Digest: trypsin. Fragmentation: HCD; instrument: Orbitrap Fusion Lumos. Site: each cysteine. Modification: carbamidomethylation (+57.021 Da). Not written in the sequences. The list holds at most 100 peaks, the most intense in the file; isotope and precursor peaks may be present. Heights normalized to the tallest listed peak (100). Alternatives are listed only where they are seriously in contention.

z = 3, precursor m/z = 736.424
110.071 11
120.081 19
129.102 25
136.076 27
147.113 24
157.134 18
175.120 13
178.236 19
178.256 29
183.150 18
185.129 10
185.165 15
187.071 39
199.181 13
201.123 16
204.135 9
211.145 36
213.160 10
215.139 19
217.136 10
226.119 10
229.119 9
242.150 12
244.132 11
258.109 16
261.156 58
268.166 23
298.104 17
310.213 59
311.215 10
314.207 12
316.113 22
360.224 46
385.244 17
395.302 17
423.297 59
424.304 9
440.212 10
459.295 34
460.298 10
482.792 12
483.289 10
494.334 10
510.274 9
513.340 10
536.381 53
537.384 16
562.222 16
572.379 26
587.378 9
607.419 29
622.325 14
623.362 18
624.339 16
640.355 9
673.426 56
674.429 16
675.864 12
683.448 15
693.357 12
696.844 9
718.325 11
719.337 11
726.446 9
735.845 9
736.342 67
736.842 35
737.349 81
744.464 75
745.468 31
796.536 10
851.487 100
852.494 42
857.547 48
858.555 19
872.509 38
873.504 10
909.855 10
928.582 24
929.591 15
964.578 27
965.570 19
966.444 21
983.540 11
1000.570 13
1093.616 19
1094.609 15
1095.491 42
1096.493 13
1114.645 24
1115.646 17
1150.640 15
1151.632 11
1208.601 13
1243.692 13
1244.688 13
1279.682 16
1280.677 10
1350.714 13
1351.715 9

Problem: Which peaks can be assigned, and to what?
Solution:
mz,ion
147.113,y1 +K
261.156,y2 +N
360.224,y3 +V
459.295,y4 +V
572.379,y5 +L
673.426,y6 +T
744.464,y7 +A
857.547,y8 +L
928.582,y9 +A
1114.645,y11 +GE
1243.692,y12 +E
211.145,b2 +PL
310.213,b3 +V
423.297,b4 +I
536.381,b5 +I
607.419,b6 +A
851.487,b8 +ED
964.578,b9 +I
1093.616,b10 +E
1150.640,b11 +G
1279.682,b12 +E
1350.714,b13 +A
129.102,y1-H2O
244.132,y2-NH3
726.446,y7-H2O
183.150,a2
395.302,a4
157.134,IA-CO internal
185.129,IA internal
185.165,LV-CO internal
187.071,EG internal
201.123,DI-CO internal
213.160,LV internal
215.139,TL internal
229.119,DI internal
258.109,GEA internal
298.104,AED-H2O internal
314.207,TLV internal
316.113,AED internal
385.244,ATLV internal
311.215,b3 M+1
424.304,b4 M+1
460.298,y4 M+1
537.384,b5 M+1
674.429,y6 M+1
745.468,y7 M+1
852.494,b8 M+1
858.555,y8 M+1
929.591,y9 M+1
1115.646,y11 M+1
1244.688,y12 M+1
1280.677,b12 M+1
1351.715,b13 M+1

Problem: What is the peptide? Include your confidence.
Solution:
#1 PLVIIAEDIEGEALATLVVNK 0.99

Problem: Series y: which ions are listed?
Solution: y1, y2, y3, y4, y5, y6, y7, y8, y9, y11 and y12.